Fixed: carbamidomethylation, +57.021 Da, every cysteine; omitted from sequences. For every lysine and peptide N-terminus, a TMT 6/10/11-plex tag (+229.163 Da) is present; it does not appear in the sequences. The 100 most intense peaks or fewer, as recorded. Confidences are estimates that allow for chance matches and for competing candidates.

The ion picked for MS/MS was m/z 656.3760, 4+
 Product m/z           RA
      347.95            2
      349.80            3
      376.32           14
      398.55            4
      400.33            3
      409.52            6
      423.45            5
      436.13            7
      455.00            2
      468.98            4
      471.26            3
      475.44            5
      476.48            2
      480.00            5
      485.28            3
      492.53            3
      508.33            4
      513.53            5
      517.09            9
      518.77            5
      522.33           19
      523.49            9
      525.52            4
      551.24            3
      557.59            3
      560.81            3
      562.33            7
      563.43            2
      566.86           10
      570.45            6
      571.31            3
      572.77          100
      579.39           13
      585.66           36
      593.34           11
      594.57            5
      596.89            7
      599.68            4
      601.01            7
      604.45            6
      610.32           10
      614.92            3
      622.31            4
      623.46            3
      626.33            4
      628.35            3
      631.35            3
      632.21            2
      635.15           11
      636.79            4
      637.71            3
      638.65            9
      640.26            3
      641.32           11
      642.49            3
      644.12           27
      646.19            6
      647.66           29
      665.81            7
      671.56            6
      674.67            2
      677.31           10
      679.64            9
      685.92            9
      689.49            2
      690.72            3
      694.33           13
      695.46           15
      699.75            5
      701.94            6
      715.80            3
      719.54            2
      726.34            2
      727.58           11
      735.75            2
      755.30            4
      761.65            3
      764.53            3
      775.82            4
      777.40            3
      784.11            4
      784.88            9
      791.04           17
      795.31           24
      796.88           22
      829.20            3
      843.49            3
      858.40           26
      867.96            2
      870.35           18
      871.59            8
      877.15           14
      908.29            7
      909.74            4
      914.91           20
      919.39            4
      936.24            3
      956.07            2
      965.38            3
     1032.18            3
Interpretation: AVLGANDPEKNFLTTAIRPH
Confidence in the match: almost certain
Next best: none
Modifications: only the fixed ones
Formula: C112[13C]8H194N30[15N]2O33
Calculated mass: 2621.4695 Da
Precursor error: +2.0 ppm
Matched intensity: 33%
Cleavages seen: 11 of 19
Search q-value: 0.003
Protein: Sterol-4-alpha-carboxylate 3-dehydrogenase, decarboxylating (NSDHL, Q15738)
Species: Homo sapiens
Measured neutral mass: 2621.475 Da
Termini: one end was not made by the enzyme
Fragment annotation: 522.33 (y4) | 593.34 (y5) | 694.33 (y6) | 795.31 (y7) | 585.66 (y10²⁺) | 877.15 (y13²⁺) | 400.33 (b2) | 570.45 (b4) | 641.32 (b5) | 870.35 (b7) | 727.58 (b10²⁺) | 858.40 (b12²⁺) | 914.91 (b13²⁺) | 791.04 (b18³⁺) | 677.31 (y6-NH3) | 784.88 (b11²⁺ or b18-H2O³⁺) | 523.49 (y4 M+1) | 571.31 (b4 M+1) | 642.49 (b5 M+1)

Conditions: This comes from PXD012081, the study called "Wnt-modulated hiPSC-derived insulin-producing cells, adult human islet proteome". Source species: Homo sapiens. Recorded for this sample: run type: fraction series; material: hiPSC-derived pancreatic endocrine cells and adult pancreatic islets (mixed in TMT pool); extract: basic pH reversed-phase peptide fraction. Protease used: trypsin. How were the spectra acquired? On Orbitrap Fusion, using CID. Fragment tolerance: 0.5 m/z.